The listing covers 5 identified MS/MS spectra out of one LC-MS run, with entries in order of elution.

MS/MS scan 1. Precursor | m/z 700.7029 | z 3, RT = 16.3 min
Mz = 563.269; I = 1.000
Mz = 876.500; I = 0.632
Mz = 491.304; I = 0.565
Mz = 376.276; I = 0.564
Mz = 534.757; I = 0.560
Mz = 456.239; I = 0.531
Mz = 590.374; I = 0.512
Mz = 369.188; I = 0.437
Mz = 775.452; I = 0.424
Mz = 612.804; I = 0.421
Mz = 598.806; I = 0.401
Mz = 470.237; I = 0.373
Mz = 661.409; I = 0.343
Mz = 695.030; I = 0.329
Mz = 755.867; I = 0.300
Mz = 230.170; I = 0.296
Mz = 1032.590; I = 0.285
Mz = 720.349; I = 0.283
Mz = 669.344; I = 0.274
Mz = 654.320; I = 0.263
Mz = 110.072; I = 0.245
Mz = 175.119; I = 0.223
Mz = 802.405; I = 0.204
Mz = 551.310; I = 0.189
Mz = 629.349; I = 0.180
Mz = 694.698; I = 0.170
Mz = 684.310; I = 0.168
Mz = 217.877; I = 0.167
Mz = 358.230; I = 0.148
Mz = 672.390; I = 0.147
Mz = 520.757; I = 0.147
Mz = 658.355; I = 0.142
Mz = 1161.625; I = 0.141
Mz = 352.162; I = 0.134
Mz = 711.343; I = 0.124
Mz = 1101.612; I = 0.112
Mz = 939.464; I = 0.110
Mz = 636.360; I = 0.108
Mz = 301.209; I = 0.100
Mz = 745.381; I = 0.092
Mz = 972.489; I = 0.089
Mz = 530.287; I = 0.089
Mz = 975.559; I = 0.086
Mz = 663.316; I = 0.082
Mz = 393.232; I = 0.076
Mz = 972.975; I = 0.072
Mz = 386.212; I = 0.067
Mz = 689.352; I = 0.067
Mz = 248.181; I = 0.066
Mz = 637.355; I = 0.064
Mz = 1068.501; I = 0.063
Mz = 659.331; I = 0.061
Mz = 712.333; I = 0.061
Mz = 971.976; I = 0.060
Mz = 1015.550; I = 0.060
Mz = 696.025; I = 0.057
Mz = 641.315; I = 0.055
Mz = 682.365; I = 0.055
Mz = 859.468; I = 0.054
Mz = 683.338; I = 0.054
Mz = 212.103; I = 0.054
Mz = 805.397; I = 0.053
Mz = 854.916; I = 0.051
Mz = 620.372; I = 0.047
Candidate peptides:
- [+229.1629]-YHQSGHEGVTNAVDK[+229.1629]	confident, 99%
PTMs: a TMT 6/10/11-plex tag on the N-terminus and a TMT 6/10/11-plex tag on K15
Mass error: +3.2 ppm
Taxon: Rattus norvegicus
Assignments: 110.072 [Imm-H] | 230.170 [whole tag] | 376.276 [y1] | 393.232 [b1] | 470.237 [b6++] | 491.304 [y2] | 530.287 [b2] | 534.757 [b7++] | 563.269 [b8++] | 590.374 [y3] | 612.804 [b9++] | 654.320 [b10-H2O++] | 658.355 [b3] | 661.409 [y4] | 694.698 [p-H2O+++] | 695.030 [p-NH3+++] | 711.343 [b11-H2O++] | 720.349 [b11++] | 745.381 [b4] | 755.867 [b12++] | 775.452 [y5] | 802.405 [b5] | 805.397 [b13++] | 859.468 [y6-NH3] | 876.500 [y6] | 939.464 [b6] | 975.559 [y7] | 1032.590 [y8] | 1068.501 [b7] | 1161.625 [y9]

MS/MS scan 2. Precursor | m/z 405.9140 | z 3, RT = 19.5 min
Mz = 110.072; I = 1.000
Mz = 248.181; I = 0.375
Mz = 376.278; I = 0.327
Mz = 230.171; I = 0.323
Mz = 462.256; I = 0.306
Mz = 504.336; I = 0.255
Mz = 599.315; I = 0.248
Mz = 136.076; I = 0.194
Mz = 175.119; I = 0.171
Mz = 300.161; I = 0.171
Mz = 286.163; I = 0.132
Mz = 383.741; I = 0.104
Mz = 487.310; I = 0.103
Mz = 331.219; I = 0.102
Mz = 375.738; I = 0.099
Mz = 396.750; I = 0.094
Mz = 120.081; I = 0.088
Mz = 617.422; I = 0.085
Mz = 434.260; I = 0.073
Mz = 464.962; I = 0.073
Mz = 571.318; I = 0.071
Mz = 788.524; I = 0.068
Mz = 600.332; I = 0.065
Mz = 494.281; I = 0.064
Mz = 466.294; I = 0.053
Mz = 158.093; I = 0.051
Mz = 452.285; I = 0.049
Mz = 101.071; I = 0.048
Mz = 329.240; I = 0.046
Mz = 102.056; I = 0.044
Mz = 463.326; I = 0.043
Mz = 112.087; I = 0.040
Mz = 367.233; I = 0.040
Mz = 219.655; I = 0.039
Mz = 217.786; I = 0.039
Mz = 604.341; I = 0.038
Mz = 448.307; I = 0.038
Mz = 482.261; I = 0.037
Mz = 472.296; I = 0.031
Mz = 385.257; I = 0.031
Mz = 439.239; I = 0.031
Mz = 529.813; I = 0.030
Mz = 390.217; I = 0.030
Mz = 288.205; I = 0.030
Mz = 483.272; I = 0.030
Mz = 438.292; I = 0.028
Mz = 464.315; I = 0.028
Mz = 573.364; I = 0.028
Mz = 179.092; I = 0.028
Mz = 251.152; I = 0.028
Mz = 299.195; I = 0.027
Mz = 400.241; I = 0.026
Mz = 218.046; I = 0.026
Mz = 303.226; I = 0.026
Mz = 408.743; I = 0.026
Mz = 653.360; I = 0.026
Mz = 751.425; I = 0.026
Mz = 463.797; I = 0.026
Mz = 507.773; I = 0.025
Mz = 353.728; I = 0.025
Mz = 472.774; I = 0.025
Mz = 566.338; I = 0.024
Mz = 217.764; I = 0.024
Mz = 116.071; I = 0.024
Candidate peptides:
- [+42.0106]-ERASLIQK[+229.1629]	probable, 90%
PTMs: acetylation on the N-terminus and a TMT 6/10/11-plex tag on K8
Mass error: +1.3 ppm
Assignments: 101.071 [Imm-Q] | 102.056 [Imm-E] | 112.087 [Imm-R-NH3] | 230.171 [whole tag] | 300.161 [b5++] | 376.278 [y1] | 400.241 [p-NH3+++] | 487.310 [y2-NH3] | 504.336 [y2] | 571.318 [a5] | 599.315 [b5] | 617.422 [y3]

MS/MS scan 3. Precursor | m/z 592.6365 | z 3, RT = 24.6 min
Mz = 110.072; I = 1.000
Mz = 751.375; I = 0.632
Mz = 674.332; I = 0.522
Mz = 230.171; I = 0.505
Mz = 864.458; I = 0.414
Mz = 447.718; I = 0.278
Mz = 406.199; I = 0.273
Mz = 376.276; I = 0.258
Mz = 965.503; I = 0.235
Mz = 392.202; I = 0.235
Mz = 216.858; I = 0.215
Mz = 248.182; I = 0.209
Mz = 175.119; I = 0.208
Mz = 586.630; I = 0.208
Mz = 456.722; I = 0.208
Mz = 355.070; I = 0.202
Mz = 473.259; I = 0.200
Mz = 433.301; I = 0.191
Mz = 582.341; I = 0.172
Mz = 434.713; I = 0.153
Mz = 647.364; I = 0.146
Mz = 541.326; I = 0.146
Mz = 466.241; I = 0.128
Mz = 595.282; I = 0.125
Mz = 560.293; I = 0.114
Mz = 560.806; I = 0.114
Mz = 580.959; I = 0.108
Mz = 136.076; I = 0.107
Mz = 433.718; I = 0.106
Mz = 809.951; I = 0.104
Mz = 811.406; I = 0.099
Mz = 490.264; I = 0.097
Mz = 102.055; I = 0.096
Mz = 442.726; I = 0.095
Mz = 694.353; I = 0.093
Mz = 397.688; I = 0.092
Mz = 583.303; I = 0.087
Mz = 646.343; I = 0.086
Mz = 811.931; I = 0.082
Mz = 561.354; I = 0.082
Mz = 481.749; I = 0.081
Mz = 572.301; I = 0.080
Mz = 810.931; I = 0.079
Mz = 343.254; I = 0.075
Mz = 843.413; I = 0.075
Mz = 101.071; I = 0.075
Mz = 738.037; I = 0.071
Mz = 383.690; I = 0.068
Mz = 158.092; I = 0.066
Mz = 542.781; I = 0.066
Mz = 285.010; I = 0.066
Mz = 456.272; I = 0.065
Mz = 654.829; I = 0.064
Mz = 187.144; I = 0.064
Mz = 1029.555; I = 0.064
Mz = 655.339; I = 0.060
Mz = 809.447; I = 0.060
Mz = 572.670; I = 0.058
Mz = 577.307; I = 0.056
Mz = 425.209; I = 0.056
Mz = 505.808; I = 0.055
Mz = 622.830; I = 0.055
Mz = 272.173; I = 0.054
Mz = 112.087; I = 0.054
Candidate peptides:
- [+229.1629]-QDSNHTIGVEFGSR	confident, 99%
PTMs: a TMT 6/10/11-plex tag on the N-terminus
Mass error: +4.2 ppm
Taxon: Rattus norvegicus
Assignments: 101.071 [Imm-Q] | 102.055 [Imm-E] | 110.072 [Imm-H] | 112.087 [Imm-R-NH3] | 158.092 [y1-NH3] | 175.119 [y1] | 230.171 [whole tag] | 397.688 [b5-NH3++] | 406.199 [b5++] | 447.718 [b6-H2O++] | 456.722 [b6++] | 466.241 [y4] | 473.259 [b2] | 542.781 [y10-H2O++] | 560.293 [b3] | 586.630 [p-H2O+++] | 595.282 [y5] | 674.332 [b4] | 694.353 [y6] | 751.375 [y7] | 864.458 [y8] | 965.503 [y9]

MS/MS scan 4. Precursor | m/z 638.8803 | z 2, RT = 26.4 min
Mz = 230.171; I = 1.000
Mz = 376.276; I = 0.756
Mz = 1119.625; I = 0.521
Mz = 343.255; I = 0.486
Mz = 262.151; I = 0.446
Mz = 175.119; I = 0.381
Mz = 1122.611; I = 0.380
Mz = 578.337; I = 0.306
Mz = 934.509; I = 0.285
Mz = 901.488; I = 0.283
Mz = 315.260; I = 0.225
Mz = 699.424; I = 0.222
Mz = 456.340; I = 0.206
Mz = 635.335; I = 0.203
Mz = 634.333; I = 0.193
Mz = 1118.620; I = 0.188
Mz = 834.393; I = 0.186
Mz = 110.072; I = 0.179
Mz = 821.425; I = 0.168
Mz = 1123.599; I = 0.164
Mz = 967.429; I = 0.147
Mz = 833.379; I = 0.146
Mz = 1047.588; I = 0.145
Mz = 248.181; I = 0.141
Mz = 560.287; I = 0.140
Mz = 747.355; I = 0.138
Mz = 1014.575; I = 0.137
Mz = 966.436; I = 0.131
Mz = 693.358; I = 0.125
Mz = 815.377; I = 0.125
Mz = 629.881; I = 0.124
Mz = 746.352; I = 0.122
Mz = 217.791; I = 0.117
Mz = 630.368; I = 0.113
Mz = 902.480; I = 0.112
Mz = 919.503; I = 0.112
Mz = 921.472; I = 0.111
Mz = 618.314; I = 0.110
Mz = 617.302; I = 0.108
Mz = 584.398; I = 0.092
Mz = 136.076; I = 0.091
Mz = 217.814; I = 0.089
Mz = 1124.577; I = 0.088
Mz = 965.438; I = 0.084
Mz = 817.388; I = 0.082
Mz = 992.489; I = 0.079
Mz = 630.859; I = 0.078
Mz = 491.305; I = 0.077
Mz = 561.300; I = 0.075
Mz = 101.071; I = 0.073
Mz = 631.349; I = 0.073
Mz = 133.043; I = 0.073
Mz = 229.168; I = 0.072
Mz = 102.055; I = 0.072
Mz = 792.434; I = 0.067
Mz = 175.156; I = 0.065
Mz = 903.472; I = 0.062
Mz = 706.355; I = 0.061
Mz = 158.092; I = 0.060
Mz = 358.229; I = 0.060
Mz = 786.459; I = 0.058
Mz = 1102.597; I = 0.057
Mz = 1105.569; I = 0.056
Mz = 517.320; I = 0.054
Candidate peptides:
- [+229.1629]-IIQDSDK[+229.1629]	confident, 99%
PTMs: a TMT 6/10/11-plex tag on the N-terminus and a TMT 6/10/11-plex tag on K7
Mass error: +1.6 ppm
Assignments: 101.071 [Imm-Q] | 230.171 [whole tag] | 315.260 [a1] | 343.255 [b1] | 376.276 [y1] | 456.340 [b2] | 491.305 [y2] | 578.337 [y3] | 584.398 [b3] | 629.881 [p-H2O++] | 630.368 [p-NH3++] | 693.358 [y4] | 699.424 [b4] | 786.459 [b5] | 821.425 [y5] | 901.488 [b6] | 934.509 [y6]

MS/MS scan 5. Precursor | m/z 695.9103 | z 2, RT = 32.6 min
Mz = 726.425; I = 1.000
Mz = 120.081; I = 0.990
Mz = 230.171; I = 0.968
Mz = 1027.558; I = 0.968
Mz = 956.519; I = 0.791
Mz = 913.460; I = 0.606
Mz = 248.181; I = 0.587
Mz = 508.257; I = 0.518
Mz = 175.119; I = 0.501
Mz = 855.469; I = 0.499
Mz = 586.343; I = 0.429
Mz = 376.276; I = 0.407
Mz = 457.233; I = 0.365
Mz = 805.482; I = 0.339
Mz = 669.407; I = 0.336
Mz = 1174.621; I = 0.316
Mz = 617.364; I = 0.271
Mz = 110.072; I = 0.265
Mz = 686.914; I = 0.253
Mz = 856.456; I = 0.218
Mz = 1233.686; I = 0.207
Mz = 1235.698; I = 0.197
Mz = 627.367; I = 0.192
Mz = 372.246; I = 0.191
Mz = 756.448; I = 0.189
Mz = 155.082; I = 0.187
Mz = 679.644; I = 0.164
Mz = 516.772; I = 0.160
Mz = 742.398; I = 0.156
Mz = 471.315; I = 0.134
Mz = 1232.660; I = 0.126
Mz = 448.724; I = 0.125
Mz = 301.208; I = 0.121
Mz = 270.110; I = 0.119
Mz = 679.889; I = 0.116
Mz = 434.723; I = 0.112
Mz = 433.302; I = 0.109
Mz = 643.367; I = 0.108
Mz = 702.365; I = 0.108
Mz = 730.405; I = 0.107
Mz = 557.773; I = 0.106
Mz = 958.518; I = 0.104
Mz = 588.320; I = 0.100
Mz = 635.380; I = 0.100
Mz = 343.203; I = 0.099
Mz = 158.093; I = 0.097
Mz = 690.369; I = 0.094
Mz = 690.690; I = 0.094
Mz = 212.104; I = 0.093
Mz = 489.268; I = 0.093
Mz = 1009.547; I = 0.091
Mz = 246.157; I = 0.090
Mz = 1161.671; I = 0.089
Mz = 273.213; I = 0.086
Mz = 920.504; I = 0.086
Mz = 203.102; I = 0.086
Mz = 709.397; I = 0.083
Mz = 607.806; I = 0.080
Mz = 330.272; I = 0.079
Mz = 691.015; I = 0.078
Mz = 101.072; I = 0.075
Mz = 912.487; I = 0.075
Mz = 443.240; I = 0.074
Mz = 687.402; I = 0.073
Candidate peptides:
- [+229.1629]-AGLDGSERK[+229.1629]	probable, 90%
PTMs: a TMT 6/10/11-plex tag on the N-terminus and a TMT 6/10/11-plex tag on K9
Mass error: +5.7 ppm
Taxon: Rattus norvegicus
Assignments: 230.171 [whole tag] | 273.213 [a1] | 301.208 [b1] | 376.276 [y1] | 471.315 [b3] | 586.343 [b4] | 643.367 [b5] | 686.914 [p-H2O++] | 687.402 [p-NH3++] | 730.405 [b6] | 805.482 [y5] | 920.504 [y6]

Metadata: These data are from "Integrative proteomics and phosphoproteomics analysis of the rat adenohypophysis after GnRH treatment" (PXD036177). This sample is of Rattus norvegicus origin. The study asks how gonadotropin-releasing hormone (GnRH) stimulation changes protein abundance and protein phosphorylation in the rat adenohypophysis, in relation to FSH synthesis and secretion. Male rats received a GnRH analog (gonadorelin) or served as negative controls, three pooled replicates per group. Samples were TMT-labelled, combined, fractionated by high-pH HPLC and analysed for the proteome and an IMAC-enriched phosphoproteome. Recorded for this sample: material: adenohypophysis; multiplexed conditions: negative control and GnRH (gonadorelin) treated. Cleaved with trypsin. Instrument = Q Exactive HF; fragmentation = HCD.